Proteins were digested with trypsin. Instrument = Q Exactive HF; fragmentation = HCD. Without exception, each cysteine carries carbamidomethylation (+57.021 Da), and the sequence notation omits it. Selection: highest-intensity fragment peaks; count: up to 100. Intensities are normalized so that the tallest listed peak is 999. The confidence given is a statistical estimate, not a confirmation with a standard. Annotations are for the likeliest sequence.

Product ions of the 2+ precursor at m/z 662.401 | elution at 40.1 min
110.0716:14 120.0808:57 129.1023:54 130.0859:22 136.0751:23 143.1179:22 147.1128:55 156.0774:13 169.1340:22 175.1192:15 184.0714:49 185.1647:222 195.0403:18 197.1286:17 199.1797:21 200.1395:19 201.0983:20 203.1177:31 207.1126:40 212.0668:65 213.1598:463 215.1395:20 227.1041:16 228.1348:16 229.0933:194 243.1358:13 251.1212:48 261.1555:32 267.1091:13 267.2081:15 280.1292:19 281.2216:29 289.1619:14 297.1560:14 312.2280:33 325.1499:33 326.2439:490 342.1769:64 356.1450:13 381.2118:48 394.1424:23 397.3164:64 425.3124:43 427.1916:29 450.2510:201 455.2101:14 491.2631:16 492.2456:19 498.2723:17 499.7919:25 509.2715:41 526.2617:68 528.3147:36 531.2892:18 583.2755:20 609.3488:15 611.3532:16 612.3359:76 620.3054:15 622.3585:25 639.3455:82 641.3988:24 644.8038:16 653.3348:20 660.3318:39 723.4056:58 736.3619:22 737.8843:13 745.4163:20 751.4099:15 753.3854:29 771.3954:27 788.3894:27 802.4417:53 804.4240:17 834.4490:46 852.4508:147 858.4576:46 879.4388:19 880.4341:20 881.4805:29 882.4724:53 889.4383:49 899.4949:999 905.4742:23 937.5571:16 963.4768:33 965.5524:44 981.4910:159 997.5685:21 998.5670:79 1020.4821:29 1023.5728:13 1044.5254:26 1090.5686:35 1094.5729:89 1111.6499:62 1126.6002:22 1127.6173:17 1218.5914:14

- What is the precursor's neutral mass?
  From (m/z − 1.00728) × 2 we get 1322.787 Da.

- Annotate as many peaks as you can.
  129.10 → y1-H2O
130.09 → y1-NH3
147.11 → y1
169.13 → internal VP-CO
185.16 → a2
197.13 → internal VP
200.14 → internal QV-CO
213.16 → b2
228.13 → internal QV
261.16 → y2
312.23 → internal VLV
326.24 → b3
397.32 → a4
425.31 → b4
427.19 → internal PGSGQ
450.25 → y9++
526.26 → internal PGSGQV
745.42 → y7
802.44 → y8
881.48 → y9-H2O
882.47 → y9-NH3
899.49 → y9
998.57 → y10
1111.65 → y11

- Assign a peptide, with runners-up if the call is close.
  LVLVPGSGQVINK (0.99)
Likely co-fragmented peptide: NNLEETIQSFK [z=2] - b2 229.09, b3 342.18, y3 381.21, y4 509.27, y5 622.36, y6 723.41, y7 852.45, y8 981.49, y9 1094.57